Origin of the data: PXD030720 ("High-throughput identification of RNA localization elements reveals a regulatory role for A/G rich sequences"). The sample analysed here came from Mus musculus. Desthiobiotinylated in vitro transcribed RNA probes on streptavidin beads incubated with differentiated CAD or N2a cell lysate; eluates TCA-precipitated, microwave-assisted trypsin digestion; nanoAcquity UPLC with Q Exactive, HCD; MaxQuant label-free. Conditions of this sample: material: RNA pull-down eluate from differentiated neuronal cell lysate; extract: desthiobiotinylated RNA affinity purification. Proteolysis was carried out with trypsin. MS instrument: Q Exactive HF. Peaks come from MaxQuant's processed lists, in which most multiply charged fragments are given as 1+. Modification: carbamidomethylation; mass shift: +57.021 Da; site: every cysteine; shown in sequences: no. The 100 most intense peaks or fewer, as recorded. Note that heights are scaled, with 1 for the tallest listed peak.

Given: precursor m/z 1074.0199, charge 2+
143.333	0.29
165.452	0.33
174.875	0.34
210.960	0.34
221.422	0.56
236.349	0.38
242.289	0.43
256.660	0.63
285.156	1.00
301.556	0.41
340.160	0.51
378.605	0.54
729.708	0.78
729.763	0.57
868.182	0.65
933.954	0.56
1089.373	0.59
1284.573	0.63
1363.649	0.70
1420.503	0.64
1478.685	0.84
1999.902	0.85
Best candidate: NAVASVQNGPGGGTSSSSIGNASK (uncertain, 60%); else none of these (uncertain, 40%)
Observed mass: 2146.025 Da
Ion assignments:
285.156 b3
1363.649 y16